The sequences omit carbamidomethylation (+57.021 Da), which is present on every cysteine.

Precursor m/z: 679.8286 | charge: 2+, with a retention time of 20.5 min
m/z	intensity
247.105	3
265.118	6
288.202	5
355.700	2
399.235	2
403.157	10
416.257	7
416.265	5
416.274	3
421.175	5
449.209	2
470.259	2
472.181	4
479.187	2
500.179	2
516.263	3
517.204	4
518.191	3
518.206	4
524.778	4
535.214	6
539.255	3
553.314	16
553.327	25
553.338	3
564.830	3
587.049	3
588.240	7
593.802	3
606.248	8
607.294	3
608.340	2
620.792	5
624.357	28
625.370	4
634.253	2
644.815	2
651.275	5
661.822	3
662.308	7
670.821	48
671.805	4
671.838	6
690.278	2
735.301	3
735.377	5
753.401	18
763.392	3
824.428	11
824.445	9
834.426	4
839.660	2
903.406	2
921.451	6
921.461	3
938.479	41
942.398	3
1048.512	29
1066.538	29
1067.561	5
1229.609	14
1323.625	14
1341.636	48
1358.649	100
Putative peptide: EYQNAEAHQLR
Confidence: 0.99
Formula: C57H87N19O20 | Monoisotopic mass: 1357.6375 Da | Precursor mass error: +3.8 ppm | Bonds covered: 9 of 10 | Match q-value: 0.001 | Observed mass: 1357.643 Da | Residues the ladder does not order: L10-R11
Annotation: 1358.65 (parent+), 670.82 (parent-H2O++), 938.48 (y(8)+), 1048.51 (y(9)-H2O+), 1066.54 (y(9)+), 624.36 (y(5)+), 553.33 (y(4)+), 753.40 (y(6)+), 1229.61 (y(10)+), 403.16 (b(3)-H2O+), 824.45 (y(7)+), 606.25 (b(5)+), 588.24 (b(5)-H2O+), 535.21 (b(4)+), 921.45 (y(8)-NH3+), 265.12 (a(2)+), 421.18 (b(3)+), 416.27 (y(3)+), 288.20 (y(2)+), 735.38 (y(6)-H2O+), 524.78 (y(9)-H2O++), 517.20 (b(4)-H2O+), 518.19 (b(4)-NH3+), 735.30 (b(6)+), 399.24 (y(3)-NH3+)

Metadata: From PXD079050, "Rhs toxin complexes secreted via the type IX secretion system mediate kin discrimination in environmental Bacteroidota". The sample was taken from Chryseobacterium nematophagum. Experimental condition: material: culture supernatant (secreted proteins); time: overnight culture; extract: TCA precipitation. Proteins were cut into peptides with trypsin. The instrument in this experiment was timsTOF HT.